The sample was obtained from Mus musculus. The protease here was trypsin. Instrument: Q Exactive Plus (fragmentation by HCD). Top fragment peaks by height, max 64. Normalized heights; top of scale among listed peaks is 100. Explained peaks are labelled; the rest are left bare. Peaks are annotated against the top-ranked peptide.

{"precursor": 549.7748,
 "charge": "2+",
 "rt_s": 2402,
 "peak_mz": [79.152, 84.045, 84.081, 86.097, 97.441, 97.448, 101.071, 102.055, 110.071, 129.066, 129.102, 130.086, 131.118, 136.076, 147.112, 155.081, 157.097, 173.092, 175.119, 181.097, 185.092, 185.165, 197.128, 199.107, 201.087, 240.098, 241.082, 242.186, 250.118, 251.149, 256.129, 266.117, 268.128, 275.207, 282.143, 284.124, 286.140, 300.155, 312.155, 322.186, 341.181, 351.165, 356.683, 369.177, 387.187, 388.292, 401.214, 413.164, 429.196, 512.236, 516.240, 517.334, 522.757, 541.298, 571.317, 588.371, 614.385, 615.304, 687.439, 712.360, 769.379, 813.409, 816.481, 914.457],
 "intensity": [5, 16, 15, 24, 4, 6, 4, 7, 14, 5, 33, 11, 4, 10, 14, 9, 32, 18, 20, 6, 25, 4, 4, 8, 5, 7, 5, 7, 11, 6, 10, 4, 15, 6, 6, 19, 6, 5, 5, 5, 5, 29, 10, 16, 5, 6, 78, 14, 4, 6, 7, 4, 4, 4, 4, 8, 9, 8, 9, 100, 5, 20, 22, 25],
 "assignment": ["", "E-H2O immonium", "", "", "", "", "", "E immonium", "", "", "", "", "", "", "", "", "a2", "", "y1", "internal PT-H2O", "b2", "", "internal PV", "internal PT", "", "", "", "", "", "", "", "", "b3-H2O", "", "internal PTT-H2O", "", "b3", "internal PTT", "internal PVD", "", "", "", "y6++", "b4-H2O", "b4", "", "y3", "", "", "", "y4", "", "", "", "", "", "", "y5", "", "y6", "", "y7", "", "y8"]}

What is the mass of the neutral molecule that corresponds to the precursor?
(m/z − 1.00728) × 2 = 1097.535 Da.

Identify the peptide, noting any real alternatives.
SPTTPVDPER, probability 0.99

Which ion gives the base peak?
The signal at m/z 712.360 is annotated y6: the last 6 residues (PVDPER), charge 1+.